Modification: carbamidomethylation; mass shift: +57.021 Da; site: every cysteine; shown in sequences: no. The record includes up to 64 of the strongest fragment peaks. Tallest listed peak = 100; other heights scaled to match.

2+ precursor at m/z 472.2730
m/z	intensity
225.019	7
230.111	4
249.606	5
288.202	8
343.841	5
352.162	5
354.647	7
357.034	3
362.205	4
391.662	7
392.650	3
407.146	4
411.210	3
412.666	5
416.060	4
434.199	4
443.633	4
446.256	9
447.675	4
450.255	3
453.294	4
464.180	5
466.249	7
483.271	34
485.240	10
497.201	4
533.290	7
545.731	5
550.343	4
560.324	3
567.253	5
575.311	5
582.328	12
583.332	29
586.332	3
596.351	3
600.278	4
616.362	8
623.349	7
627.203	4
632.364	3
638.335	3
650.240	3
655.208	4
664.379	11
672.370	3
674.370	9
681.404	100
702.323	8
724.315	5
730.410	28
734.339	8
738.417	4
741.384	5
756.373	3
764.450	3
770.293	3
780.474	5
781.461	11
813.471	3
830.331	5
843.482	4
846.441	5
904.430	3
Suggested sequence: YVVVPRPN
Estimated confidence: very high, 98%
Also possible: none close
Modifications: none; Formula: C44H70N12O11; Calculated mass: 942.5287 Da; Precursor error: +2.9 ppm; Bonds covered: 5 of 7; Stretches of unproven order: P5-R6, P7-N8
Identified fragments: 681.40 [y6]; 483.27 [y4]; 582.33 [y5]; 664.38 [y6-NH3]; 466.25 [y4-NH3]; 780.47 [y7]; 230.11 [y2]; 362.21 [b3]

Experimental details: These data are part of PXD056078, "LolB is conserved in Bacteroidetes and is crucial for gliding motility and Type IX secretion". Sample organism: Flavobacterium johnsoniae. Digestion of the proteins employed trypsin. MS/MS acquired on timsTOF Pro.